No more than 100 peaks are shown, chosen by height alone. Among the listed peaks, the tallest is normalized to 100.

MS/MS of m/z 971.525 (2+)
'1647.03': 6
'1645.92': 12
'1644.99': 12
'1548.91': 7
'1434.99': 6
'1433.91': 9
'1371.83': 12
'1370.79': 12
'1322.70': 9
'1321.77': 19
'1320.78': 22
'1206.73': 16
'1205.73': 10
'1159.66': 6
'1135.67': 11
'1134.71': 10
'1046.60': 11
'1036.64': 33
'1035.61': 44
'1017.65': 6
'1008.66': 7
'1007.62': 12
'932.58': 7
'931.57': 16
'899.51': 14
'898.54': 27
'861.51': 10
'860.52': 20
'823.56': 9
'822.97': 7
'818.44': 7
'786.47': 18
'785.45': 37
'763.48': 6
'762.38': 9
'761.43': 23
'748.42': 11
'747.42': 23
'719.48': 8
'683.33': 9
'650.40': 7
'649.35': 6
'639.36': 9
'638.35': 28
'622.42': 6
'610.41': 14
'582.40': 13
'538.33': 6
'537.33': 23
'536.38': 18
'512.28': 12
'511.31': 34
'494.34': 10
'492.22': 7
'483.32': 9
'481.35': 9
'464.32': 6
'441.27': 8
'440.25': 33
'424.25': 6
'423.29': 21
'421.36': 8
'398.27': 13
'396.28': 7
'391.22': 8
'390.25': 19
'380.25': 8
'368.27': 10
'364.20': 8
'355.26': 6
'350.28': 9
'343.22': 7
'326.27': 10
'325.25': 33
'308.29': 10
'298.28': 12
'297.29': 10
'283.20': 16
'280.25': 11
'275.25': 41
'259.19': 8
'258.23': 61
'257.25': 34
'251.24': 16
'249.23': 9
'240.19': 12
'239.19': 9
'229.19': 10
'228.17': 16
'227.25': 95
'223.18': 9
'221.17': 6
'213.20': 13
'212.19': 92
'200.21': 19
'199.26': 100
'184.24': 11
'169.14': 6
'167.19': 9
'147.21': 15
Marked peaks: 147.21 = y1 | 199.26 = a2 | 227.25 = b2 | 257.25 = y2-H2O | 258.23 = y2-NH3 | 275.25 = y2 | 280.25 = b3-H2O | 298.28 = b3 | 390.25 = y3 | 481.35 = a5 | 492.22 = b5-NH3 | 537.33 = y4 | 538.33 = y4 M+1 | 622.42 = b6 | 638.35 = y5 | 639.36 = y5 M+1 | 719.48 = b7-H2O | 785.45 = y6 | 786.47 = y6 M+1 | 822.97 = y14²⁺ | 898.54 = y7 | 899.51 = y7 M+1 | 1017.65 = y8-H2O | 1035.61 = y8 | 1036.64 = y8 M+1 | 1134.71 = y9 | 1205.73 = y10 | 1320.78 = y11 | 1321.77 = y11 M+1 | 1433.91 = y12 | 1434.99 = y12 M+1 | 1644.99 = y14 | 1645.92 = y14 M+1
Candidate: LLAPNIDAVHLFTFDQK (0.99)
Chemical formula: C91H140N22O25; Intensity explained: 47%; Cleavages seen: 14 of 16

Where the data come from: Sample source (organism): Apis mellifera. Recorded for this sample: material: hemocytes; extract: cell-surface tryptic shaving peptides. For digestion, trypsin was used. MS2 spectra: HCD, acquired on Orbitrap Exploris 240. Fragments were measured at unit resolution, so match them within 0.5 m/z.